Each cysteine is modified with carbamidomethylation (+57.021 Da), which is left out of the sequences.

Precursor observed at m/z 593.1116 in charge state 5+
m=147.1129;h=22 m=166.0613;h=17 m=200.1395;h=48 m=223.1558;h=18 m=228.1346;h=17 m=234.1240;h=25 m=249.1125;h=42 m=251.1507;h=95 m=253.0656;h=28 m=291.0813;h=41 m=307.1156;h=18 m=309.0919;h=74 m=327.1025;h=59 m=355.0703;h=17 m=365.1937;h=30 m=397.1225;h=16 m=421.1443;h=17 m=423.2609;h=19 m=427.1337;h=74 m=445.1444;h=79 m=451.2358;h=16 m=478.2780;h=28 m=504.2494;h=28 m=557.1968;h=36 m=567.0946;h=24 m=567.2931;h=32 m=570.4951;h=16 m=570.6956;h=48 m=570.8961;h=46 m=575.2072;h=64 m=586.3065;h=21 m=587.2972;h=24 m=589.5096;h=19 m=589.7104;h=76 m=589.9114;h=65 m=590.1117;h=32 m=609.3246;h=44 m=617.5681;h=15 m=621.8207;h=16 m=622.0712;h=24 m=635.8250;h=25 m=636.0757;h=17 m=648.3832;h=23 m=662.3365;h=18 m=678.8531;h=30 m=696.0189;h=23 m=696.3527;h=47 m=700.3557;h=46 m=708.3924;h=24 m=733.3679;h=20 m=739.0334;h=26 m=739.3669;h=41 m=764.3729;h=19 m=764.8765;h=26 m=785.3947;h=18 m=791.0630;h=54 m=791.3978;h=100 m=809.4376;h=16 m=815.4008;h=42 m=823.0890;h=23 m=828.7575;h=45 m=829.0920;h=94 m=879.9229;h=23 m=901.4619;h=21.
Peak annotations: 791.3978: y24^3+ isotope, 251.1507: b2, 829.0920: y25^3+ isotope, 589.7104: p-NH3^5+, 589.9114: p-NH3^5+ isotope, 791.0630: y24^3+, 570.6956: y28^5+ isotope, 696.3527: y21^3+ isotope, 570.8961: y28^5+ 2nd isotope, 828.7575: y25^3+, 609.3246: y5, 739.3669: y22^3+ isotope, 590.1117: p-NH3^5+ 2nd isotope, 365.1937: b3, 478.2780: b4, 739.0334: y22^3+, 708.3924: y6, 696.0189: y21^3+, 648.3832: b6, 147.1129: y1, 586.3065: b12-NH3^2+, 423.2609: y3, 589.5096: p-H2O^5+, 662.3365: y20^3+, 223.1558: a2, 809.4376: y7, 570.4951: y28^5+
Best hit: LHNILGVETGGPGGRRAGESGHTVADYLK
Confidence: confident, 99%
Other candidates: n/a
PTMs: none; Theoretical neutral mass: 2960.5217 Da; Share of listed intensity explained: 48%; Bonds covered: 14 of 28; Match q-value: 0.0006; Order not fixed by the main ion series: G10-H22, A25-D26, Y27-L28

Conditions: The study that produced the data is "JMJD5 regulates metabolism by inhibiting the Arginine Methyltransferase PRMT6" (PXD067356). Species listed for the study: Homo sapiens and Mus musculus. Recorded for this sample: genotype: JMJD5 catalytically dead mutant. Protease for the digest: trypsin. Instrument: Orbitrap Fusion Lumos; fragmentation: HCD.